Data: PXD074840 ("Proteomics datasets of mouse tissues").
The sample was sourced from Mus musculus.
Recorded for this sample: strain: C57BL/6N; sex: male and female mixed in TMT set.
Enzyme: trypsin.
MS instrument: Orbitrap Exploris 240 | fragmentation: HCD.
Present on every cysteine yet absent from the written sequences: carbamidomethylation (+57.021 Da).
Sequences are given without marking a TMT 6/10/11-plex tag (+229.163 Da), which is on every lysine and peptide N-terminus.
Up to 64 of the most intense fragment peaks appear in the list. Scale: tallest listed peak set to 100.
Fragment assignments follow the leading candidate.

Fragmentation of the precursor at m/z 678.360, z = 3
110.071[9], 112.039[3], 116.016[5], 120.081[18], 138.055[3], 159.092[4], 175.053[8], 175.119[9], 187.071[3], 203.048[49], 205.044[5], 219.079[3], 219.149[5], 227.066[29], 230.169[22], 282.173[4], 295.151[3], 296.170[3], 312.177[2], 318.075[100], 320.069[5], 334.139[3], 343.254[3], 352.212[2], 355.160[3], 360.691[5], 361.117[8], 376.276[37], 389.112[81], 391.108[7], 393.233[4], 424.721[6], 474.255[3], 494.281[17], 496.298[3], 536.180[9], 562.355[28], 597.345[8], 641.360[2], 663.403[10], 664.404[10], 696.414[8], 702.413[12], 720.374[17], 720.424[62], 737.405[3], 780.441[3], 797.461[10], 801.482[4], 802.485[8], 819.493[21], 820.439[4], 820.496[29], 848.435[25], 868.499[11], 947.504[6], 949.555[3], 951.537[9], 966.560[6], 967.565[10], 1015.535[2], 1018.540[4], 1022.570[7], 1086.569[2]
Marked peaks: 110.07 is imm(H), 175.12 is y1, 230.17 is intact tag, 295.15 is y2-NH3, 312.18 is y2, 393.23 is b1, 494.28 is b2, 496.30 is y4, 597.35 is y5, 696.41 is y6, 720.37 is b4, 780.44 is y7-NH3, 797.46 is y7, 820.44 is a5, 848.44 is b5, 868.50 is y8, 947.50 is b6, 951.54 is y9-CH4SO, 1015.54 is y9, 1018.54 is b7, 1022.57 is y10-CH4SO, 1086.57 is y10
Leading candidate: YTPEQVAM[Oxidation]ATVTALHR (confidence 99%)
PTMs: oxidation on M8
Chemical formula: C86[13C]4H146N23[15N]O27S
Calculated mass: 2032.0615 Da
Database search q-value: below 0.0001
Protein: Fructose-bisphosphate aldolase B (Aldob, Q91Y97)
Precursor neutral mass: 2032.058 Da
Residues whose order the peaks leave open: P3-E4, A13-L14